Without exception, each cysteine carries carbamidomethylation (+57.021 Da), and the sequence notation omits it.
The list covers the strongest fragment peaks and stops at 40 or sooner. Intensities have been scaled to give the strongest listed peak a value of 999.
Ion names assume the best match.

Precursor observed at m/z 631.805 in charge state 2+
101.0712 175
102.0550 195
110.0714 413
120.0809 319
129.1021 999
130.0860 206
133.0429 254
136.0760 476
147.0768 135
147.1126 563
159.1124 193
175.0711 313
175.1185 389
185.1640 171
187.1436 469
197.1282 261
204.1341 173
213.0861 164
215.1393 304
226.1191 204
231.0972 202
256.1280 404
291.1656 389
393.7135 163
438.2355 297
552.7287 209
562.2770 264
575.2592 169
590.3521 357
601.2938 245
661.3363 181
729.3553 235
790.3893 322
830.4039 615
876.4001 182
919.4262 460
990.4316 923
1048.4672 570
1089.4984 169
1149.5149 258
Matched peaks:
m/z 175.12: y1 +R
m/z 562.28: y4 +NIC
m/z 661.34: y5 +V
m/z 790.39: y6 +E
m/z 919.43: y7 +E
m/z 1048.47: y8 +E
m/z 1149.51: y9 +T
m/z 575.26: y9(2+)
m/z 215.14: b2 +IT
m/z 197.13: b2-H2O
m/z 187.14: a2
m/z 102.06: imm. E
m/z 133.04: imm. C(cam)
Possible identities:
1. ITEEEVNICR (prob. 99%)
Cleavages seen: 7 of 9 | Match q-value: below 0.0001 | Species: Nasonia vitripennis | Stretches of unproven order: N7-C9
Probable second peptide in the scan: SSVCTQYFSGK, charge 2, m/z 632.29; its peaks: y1 147.11, b2 175.07, y2 204.13, y3 291.17, y4 438.24, y5 601.29, y6 729.36, y7 830.40, y8 990.43, y9 1089.50

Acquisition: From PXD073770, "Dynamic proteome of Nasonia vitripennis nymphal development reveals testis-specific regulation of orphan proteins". Origin (species): Nasonia vitripennis. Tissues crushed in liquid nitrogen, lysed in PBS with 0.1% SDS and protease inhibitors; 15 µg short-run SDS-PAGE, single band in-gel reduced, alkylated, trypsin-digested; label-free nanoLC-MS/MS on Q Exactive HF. Digestion was done with trypsin. Instrument for these spectra: Q Exactive HF.